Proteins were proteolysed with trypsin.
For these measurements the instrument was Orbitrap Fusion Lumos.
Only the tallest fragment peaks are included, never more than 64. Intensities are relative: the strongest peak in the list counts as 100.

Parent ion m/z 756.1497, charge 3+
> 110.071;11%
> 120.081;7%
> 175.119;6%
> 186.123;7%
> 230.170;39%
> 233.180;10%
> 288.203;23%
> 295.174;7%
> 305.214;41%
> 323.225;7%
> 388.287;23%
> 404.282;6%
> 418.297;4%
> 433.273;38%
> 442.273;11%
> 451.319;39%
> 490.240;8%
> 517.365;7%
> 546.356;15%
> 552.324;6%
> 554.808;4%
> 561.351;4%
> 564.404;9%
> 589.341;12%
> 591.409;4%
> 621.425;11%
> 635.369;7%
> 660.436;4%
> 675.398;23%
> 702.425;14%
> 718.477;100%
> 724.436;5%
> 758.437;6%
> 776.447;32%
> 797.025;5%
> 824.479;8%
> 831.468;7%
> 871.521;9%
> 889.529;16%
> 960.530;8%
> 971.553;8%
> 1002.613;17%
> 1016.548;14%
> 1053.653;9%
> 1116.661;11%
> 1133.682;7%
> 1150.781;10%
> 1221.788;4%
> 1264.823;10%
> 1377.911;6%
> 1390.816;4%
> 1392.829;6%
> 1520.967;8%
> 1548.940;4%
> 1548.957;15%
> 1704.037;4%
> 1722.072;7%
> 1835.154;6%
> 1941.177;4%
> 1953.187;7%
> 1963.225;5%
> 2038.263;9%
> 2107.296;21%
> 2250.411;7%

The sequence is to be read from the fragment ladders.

Precursor neutral mass is 2265.427 Da (m/z 756.1497, charge state 3+).

Beginning at water plus a proton (19.018), read the y ions from the C-terminus:
y1 451.319: +432.301 = K(+304.21)
y2 564.404: +113.085 = L/I
y3 621.425: +57.021 = G
y4 718.477: +97.052 = P
y5 1150.781: +432.304 = K(+304.21)
y6 1264.823: +114.042 = N
y7 1377.911: +113.088 = L/I
The whole peptide (MH+) lies 888.52 above the last y ion, matching an open gap

From a start of one proton (1.007), the b ions read from the N-terminal end:
b1 433.273: +432.266 = Q with the terminal +304.21
b2 546.356: +113.083 = L/I
b3 675.398: +129.042 = E
b4 776.447: +101.049 = T
b5 889.529: +113.082 = L/I
b6 1002.613: +113.084 = L/I
b7 1116.661: +114.048 = N
b8 1548.957: +432.296 = K(+304.21)

The match is (tmtpro)-QLETILNK(tmtpro)PGLK(tmtpro) (calculated mass 2265.424 Da). The steps do not tell L from I, so the letters chosen there are not shown by the ladders.

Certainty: 99%
Annotation:
718.477 y(4)
305.214 cleaved tag
451.319 y(1)
433.273 b(1)
776.447 b(4)
675.398 b(3)
1002.613 b(6)
889.529 b(5)
1548.957 b(8)
546.356 b(2)
1116.661 b(7)
621.425 y(3)
1264.823 y(6)
1150.781 y(5)
564.404 y(2)
871.521 b(5)-18
1520.967 a(8)
758.437 b(4)-18
1377.911 y(7)
660.436 internal-LNK(tmtpro)